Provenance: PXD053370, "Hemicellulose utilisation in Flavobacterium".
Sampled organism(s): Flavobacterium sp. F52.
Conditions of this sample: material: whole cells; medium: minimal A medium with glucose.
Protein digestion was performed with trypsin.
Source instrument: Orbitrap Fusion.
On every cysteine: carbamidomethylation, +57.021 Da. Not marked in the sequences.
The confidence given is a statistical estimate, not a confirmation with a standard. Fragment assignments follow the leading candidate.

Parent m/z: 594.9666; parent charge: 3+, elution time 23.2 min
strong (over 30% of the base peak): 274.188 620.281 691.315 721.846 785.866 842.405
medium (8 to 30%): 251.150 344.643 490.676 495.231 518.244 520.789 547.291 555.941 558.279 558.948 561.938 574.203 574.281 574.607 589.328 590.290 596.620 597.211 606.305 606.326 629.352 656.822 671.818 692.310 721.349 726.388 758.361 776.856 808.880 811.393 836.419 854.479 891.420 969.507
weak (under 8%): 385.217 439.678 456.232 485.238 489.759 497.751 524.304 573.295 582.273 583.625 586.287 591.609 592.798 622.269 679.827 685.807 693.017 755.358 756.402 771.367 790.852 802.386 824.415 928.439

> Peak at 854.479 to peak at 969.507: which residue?
The gap amounts to 115.028; the matching residue is aspartate (D) at residue mass 115.027.

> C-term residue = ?
Arginine [R].

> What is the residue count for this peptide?
15 residues in total.

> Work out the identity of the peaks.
{"274.188": "y2", "561.938": "y14+++", "589.328": "y5", "656.822": "y11++", "721.349": "y12++", "721.846": "y12++ M+1", "726.388": "y6", "755.358": "b13++", "776.856": "y13-H2O++", "785.866": "y13++", "842.405": "y14++", "854.479": "y7", "969.507": "y8"}

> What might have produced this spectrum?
{"VLEEDEVDKHLSDVR": "confident, 99%"}